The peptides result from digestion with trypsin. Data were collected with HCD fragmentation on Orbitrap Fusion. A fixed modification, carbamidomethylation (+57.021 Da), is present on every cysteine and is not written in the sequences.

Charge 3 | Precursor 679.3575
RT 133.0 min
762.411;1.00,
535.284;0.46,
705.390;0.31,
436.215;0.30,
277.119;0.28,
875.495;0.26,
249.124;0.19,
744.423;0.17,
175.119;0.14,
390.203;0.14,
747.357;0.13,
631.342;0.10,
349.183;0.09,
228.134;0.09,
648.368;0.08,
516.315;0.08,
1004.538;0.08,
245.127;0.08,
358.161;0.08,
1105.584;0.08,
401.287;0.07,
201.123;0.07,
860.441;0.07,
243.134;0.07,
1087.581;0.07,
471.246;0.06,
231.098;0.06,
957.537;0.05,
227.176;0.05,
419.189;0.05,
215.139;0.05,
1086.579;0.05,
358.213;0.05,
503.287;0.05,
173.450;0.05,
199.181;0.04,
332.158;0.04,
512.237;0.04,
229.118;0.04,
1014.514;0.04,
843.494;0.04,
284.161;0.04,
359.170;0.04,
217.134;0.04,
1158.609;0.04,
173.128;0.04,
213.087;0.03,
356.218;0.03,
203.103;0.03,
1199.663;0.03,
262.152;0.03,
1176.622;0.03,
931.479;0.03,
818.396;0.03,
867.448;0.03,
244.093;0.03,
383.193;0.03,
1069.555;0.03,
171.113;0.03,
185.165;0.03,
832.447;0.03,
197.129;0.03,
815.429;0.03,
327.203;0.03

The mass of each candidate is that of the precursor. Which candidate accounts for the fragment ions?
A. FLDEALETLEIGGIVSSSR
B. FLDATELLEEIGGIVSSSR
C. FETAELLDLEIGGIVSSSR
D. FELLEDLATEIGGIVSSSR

Chosen: D (FELLEDLATEIGGIVSSSR).

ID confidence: confident, 99%
Annotated peaks: 171.11 [int(IG)], 175.12 [y1], 199.18 [int(LL-CO)], 201.12 [int(DL-CO)], 203.10 [int(TE-CO)], 213.09 [int(TE-H2O)], 215.14 [int(EL-CO)], 227.18 [int(LL)], 228.13 [int(IGG)], 229.12 [int(DL)], 231.10 [int(TE)], 243.13 [int(EL)], 245.13 [y2-NH3], 249.12 [a2], 262.15 [y2], 277.12 [b2], 327.20 [int(GGIV)], 332.16 [y3-NH3], 349.18 [y3], 356.22 [int(ELL)], 358.16 [int(LED)], 390.20 [b3], 419.19 [y4-NH3], 436.22 [y4], 471.25 [int(LLED)], 503.29 [b4], 535.28 [y5], 631.34 [y6-NH3], 648.37 [y6], 705.39 [y7], 747.36 [b6], 762.41 [y8], 815.43 [y16-NH3 2+], 832.45 [a7], 860.44 [b7], 875.50 [y9], 931.48 [b8], 1004.54 [y10], 1014.51 [b9-H2O], 1087.58 [y11-H2O], 1105.58 [y11], 1158.61 [y12-H2O], 1176.62 [y12]